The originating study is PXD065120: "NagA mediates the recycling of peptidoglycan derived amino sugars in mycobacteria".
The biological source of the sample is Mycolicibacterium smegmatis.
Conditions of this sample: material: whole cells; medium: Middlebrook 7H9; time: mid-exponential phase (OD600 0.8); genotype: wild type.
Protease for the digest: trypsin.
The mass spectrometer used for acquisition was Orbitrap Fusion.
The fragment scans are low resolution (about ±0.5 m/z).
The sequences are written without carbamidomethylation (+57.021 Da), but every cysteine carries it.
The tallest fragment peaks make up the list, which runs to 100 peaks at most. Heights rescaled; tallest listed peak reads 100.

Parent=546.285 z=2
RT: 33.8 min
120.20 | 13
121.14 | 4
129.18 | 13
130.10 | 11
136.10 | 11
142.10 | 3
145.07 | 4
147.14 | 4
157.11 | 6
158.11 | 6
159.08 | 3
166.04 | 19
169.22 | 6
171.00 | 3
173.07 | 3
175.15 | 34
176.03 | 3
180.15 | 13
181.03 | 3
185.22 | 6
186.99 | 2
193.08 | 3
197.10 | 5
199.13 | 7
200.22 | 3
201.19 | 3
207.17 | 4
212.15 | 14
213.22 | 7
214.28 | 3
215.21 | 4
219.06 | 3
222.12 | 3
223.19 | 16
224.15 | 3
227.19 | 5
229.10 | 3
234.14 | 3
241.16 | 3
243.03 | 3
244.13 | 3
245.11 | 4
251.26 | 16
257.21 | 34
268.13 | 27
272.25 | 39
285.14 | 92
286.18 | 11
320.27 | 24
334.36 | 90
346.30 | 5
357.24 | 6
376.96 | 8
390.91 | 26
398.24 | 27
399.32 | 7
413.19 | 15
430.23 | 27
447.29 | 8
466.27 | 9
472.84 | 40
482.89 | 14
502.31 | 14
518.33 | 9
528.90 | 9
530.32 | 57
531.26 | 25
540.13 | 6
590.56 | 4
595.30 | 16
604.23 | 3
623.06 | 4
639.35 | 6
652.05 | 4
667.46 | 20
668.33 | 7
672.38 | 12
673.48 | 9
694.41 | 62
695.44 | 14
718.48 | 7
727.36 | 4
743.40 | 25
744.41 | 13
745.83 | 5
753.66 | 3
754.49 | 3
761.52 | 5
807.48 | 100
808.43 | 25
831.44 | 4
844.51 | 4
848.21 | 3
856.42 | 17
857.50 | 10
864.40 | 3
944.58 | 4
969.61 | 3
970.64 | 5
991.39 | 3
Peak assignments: y1 (175.15) | y3 (466.27) | y4 (595.30) | y5 (694.41) | y6 (807.48) | y7 (944.58) | y7^2 (472.84) | b2 (285.14) | b3 (398.24) | y1-H2O (157.11) | y2-H2O (320.27) | a2 (257.21) | imm(Y) (136.10) | b3 isotope (399.32) | y5 isotope (695.44) | y6 isotope (808.43)
Suggested sequence: FHLVEQYR
Probability correct: 0.99
Alternatives: none close
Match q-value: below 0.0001
Protein match: Nudix hydrolase (MSMEG_5118, A0R2H6)
Species: Mycolicibacterium smegmatis
Measured neutral mass: 1090.555 Da
Residues whose order the peaks leave open: Q6-Y7